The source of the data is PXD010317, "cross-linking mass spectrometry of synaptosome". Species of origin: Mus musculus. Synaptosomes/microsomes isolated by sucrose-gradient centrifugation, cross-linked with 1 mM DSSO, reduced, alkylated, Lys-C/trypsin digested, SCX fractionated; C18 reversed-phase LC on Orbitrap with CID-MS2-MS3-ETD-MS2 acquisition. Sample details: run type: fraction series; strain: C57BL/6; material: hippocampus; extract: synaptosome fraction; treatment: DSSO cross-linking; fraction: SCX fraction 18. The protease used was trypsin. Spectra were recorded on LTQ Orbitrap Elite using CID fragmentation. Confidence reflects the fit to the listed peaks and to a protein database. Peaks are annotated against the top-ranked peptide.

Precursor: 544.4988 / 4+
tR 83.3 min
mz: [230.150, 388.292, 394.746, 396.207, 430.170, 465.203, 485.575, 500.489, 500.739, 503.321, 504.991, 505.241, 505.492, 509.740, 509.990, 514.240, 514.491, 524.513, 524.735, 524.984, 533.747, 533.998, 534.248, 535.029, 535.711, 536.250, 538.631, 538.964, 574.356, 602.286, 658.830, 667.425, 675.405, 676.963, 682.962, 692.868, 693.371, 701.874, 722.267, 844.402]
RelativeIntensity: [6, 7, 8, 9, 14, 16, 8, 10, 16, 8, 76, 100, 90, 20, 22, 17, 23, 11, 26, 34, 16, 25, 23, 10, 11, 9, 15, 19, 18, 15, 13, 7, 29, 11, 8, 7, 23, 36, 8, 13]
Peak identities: nothing assigned
Rank 1: unidentified